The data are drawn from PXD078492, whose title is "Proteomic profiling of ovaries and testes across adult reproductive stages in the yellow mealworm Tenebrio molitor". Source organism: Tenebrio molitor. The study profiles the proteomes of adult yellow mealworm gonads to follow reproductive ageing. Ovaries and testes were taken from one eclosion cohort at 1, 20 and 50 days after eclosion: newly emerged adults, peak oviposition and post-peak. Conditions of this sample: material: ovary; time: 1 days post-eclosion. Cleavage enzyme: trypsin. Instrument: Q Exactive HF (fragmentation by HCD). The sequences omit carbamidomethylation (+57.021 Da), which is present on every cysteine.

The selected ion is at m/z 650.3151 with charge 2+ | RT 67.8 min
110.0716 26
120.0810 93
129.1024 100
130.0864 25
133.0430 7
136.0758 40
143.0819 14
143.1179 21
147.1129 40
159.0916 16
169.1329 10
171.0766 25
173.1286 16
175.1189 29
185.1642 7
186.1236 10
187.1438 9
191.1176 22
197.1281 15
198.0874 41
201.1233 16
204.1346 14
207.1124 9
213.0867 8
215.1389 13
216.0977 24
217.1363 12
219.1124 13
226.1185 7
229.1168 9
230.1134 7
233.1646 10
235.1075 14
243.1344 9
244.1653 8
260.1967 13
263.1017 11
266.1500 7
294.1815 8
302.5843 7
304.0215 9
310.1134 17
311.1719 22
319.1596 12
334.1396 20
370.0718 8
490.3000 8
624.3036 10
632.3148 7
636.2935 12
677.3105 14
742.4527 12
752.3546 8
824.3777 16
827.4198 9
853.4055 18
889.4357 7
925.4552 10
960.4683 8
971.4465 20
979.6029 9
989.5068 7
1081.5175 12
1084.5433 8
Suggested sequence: FADLTQNEFSK
How sure: secure, 98%
Molecular formula: C58H86N14O20 | Monoisotopic mass: 1298.6143 Da | Mass error: +1.1 ppm | Share of listed intensity explained: 34% | Bonds covered: 6 of 10 | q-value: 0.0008 | Species: Tenebrio molitor | Residues whose order the peaks leave open: F1-A2, N7-S10
Assignments: 120.08 [imm(F)], 129.10 [y1-H2O], 130.09 [y1-NH3], 147.11 [y1], 191.12 [a2], 219.11 [b2], 334.14 [b3], 624.30 [y5], 752.35 [y6], 853.41 [y7], 1081.52 [y9]